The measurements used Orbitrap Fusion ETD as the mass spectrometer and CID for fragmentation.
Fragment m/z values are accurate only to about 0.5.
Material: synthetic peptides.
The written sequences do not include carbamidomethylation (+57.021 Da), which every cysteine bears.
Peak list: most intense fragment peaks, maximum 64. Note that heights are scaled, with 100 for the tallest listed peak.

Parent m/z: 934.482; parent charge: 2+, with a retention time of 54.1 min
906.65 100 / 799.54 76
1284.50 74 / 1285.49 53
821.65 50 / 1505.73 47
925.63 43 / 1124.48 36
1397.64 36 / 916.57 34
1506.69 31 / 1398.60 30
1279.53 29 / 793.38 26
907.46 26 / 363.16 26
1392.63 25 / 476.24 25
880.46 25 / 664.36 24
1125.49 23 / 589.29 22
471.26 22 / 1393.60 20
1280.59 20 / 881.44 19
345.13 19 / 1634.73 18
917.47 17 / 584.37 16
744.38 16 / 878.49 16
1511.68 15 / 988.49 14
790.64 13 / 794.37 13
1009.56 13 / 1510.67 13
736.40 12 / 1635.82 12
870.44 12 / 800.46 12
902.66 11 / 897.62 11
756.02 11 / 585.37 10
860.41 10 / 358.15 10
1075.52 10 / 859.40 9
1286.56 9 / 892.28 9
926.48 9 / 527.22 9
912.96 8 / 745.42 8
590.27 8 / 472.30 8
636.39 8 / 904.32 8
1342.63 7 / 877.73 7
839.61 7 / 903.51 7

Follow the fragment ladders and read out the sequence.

The precursor appears at m/z 934.482 with charge 2+; its neutral mass is 1866.949 Da.

y-ion ladder, read starting at the C-terminus, from H2O plus a proton (19.018):
y 363.16: +344.14 = an unassigned stretch
y 476.24: +113.08 = L/I
y 589.29: +113.05 = L/I
y 736.40: +147.11 = F
y 793.38: +56.98 = G
y 880.46: +87.08 = S
y 1009.56: +129.10 = E
y 1124.48: +114.92 = D
y 1284.50: +160.02 = C(+57.02)
y 1397.64: +113.14 = L/I
y 1510.67: +113.03 = L/I
Interval from the last y ion to the full peptide (MH+): 357.29 = an unassigned stretch

From the N-terminus, the b series, with one proton (1.007) as its origin:
b 358.15: +357.14 = an unassigned stretch
b 471.26: +113.11 = L/I
b 584.37: +113.11 = L/I
b 744.38: +160.01 = C(+57.02)
b 859.40: +115.02 = D
b 988.49: +129.09 = E
b 1075.52: +87.03 = S
b 1279.53: +204.01 = tentatively F + G, or G + M(+15.99), order unknown
b 1392.63: +113.10 = L/I
b 1505.73: +113.10 = L/I
b 1634.73: +129.00 = E
Step from the last b ion to MH+ less water: 215.22 = tentatively K/Q + S, or N + T, order unknown

Partial sequence: {357.14}LLCDESGFLLE{215.22}. Leu and Ile weigh the same, so both are written L.

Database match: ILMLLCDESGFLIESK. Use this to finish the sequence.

The gap of 357.14 is ILM, calculated 357.209.
The gap of 215.22 is SK, calculated 215.127.
The peptide's calculated mass is 1866.947 Da.

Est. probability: 0.99
Explained peaks:
345.13 y3-H2O
358.15 b3
363.16 y3
471.26 b4
472.30 b4 M+1
476.24 y4
584.37 b5
589.29 y5
590.27 y5 M+1
736.40 y6
744.38 b6
745.42 b6 M+1
756.02 y13^2
793.38 y7
794.37 y7 M+1
821.65 y14^2
859.40 b7
877.73 y15^2
880.46 y8
925.63 prec-H2O^2
988.49 b8
1009.56 y9
1075.52 b9
1124.48 y10
1125.49 y10 M+1
1279.53 b11
1280.59 b11 M+1
1284.50 y11
1285.49 y11 M+1
1392.63 b12
1393.60 b12 M+1
1397.64 y12
1398.60 y12 M+1
1505.73 b13
1506.69 b13 M+1
1510.67 y13
1511.68 y13 M+1
1634.73 b14
1635.82 b14 M+1